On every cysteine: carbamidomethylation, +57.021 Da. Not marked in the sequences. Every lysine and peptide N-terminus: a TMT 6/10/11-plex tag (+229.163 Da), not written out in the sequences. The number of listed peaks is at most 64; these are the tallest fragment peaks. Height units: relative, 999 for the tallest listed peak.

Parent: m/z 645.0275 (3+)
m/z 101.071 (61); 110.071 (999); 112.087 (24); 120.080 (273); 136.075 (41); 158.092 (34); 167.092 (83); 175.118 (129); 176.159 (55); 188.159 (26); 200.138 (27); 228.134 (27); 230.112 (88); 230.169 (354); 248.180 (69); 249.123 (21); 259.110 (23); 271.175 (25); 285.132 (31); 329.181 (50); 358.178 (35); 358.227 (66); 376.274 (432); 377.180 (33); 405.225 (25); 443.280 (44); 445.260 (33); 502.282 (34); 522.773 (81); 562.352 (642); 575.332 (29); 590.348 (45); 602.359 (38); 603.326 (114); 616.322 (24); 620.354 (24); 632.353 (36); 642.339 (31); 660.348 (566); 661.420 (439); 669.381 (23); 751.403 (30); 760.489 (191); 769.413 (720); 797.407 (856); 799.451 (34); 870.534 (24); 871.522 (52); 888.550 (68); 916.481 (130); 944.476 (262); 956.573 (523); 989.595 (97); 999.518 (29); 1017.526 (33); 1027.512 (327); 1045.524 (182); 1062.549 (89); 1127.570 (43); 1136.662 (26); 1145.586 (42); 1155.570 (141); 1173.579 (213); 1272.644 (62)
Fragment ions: imm(H) (110.071); b6+ (797.407); a6+ (769.413); y2+ (562.352); b5+ (660.348); y3+ (661.420); y1+ (376.274); cleaved tag (230.169); b8-H2O+ (1027.512); imm(F) (120.080); b7+ (944.476); b9+ (1173.579); y4+ (760.489); b8+ (1045.524); b9-H2O+ (1155.570); a7+ (916.481); b4+ (603.326); y6+ (989.595); int(TQ) (230.112); y5+ (888.550); b1+ (358.227); b10+ (1272.644); imm(Q) (101.071); y5-NH3+ (871.522); int(TQV) (329.181); a9+ (1145.586); a5+ (632.353); b3+ (502.282); int(FTQ) (377.180); a8+ (1017.526); b2+ (445.260); b5-H2O+ (642.339); int(HF) (285.132); a4+ (575.332); int(QV) (228.134); int(QV-CO) (200.138); y7+ (1136.662); int(FT) (249.123)
Peptide: QSGTGHFTQVVWK
ID confidence: 99%
Other contenders: none found
Mods: only the fixed ones | Error: -0.9 ppm | Bond coverage: 12 of 12 | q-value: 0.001 | Residues the ladder does not order: none

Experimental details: Sample origin: Nematostella vectensis. Sample details: material: decellularized mesoglea (extracellular matrix). Protein cleavage by trypsin. Mass spectrometer: Q Exactive.